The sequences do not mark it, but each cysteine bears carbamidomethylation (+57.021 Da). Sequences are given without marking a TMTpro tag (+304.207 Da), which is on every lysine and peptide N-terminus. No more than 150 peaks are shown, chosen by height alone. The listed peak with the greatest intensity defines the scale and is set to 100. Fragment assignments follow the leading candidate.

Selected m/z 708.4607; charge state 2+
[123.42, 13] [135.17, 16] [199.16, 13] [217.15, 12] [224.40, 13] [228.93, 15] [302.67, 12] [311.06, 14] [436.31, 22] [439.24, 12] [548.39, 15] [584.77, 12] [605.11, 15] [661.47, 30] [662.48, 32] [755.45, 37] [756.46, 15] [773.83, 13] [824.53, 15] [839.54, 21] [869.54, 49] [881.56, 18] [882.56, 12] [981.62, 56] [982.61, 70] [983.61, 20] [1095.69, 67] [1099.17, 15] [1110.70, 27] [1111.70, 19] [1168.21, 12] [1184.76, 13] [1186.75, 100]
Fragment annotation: z2 = 548.39, z3 = 661.47, z4 = 824.53, z5 = 881.56, z6 = 982.61, c5 = 869.54, z3+H = 662.48, z5+H = 882.56, z6+H = 983.61, c4-H = 755.45, c6-H = 981.62, c4-H M+1 = 756.46
Putative IDs:
1. ITGYIIK	0.99
Mods: only the fixed ones
Error: +1.7 ppm
Matched intensity: 45%
Cleavages seen: 5 of 6
Protein match: Fibronectin (FN1, P02751)
Species: Homo sapiens
Observed mass: 1414.907 Da
Order not fixed by the main ion series: I6-K7

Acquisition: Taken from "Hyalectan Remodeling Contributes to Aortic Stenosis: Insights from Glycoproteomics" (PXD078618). The sample material stems from Homo sapiens. Sample details: material: aortic valve leaflet; extract: guanidine HCl extract, glycopeptide enriched (HILIC-Z); multiplexed groups: control valve, noncalcified and calcified regions of diseased valve, pooled reference. The proteins were cleaved with trypsin. Instrument: Orbitrap Ascend; fragmentation: EThcD.